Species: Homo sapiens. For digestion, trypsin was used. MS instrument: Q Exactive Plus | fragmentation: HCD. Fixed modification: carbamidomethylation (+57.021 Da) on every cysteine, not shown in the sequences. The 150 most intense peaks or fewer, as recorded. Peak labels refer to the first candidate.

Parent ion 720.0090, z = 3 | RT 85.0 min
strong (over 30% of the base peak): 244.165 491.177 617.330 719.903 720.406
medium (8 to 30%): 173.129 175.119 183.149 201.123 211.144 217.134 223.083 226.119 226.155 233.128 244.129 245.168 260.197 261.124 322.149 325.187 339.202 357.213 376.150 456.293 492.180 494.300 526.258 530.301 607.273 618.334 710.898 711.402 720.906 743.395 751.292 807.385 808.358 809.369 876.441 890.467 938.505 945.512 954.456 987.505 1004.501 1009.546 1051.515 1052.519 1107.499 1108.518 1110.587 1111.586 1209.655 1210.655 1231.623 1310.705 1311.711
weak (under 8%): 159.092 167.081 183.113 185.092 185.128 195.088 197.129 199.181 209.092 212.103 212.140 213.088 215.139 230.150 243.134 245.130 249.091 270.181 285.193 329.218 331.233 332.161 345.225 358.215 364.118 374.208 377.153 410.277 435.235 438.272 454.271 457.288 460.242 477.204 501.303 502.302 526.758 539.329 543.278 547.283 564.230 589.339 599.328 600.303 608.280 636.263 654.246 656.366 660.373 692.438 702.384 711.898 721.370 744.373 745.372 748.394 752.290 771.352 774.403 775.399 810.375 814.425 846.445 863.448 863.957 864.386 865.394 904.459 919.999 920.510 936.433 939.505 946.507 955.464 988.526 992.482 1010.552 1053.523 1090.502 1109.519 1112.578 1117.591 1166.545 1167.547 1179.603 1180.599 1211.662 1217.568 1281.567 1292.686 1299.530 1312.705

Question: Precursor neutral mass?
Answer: The m/z less the proton mass (1.00728), all multiplied by 3, is 2157.005 Da.

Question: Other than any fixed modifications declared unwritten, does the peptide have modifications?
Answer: Yes, modified as follows: oxidation on M14.

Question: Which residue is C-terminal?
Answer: K, lysine.

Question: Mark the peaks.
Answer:
226.119: b2-H2O
226.155: y2-H2O
244.129: b2
244.165: y2
245.130: b2 iso1
245.168: y2 iso1
329.218: a3
332.161: int PFS
339.202: b3-H2O
357.213: b3
358.215: b3 iso1
364.118: int M[Oxidation]TD
374.208: int LPY
376.150: int PYD
377.153: int PYD iso1
454.271: b4
460.242: y4
477.204: int LM[Oxidation]TD
491.177: int PYDD
492.180: int PYDD iso1
502.302: int KLPY
526.258: y9 2+
526.758: y9 2+ iso1
543.278: y5-CH4SO
589.339: a5
599.328: b5-H2O
600.303: b5-NH3
607.273: y5
608.280: y5 iso1
617.330: b5
618.334: b5 iso1
636.263: int PYPYD
656.366: y6-CH4SO
743.395: y7-CH4SO
751.292: int PYPYDD
752.290: int PYPYDD iso1
771.352: y13 2+
807.385: y7
890.467: y8-CH4SO
936.433: y8-H2O
954.456: y8
955.464: y8 iso1
992.482: b8
1051.515: y9
1052.519: y9 iso1
1053.523: y9 iso2
1107.499: b9
1166.545: y10
1167.547: y10 iso1
1217.568: y11-CH4SO
1281.567: y11

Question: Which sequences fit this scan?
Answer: DKLPYPYDDPFSLM[Oxidation]TDPK
Match confidence: 0.99
Likely also present: KTVTAMDVVYALK, 2+, precursor 719.91. Ions: b2 230.150, y2 260.197, y3 331.233, y4 494.300, b5 501.303, y6 692.438, b8 846.445, y8 938.505, b9 945.512, y9 1009.546, y10 1110.587, b11 1179.603, y11 1209.655, b12 1292.686, y12 1310.705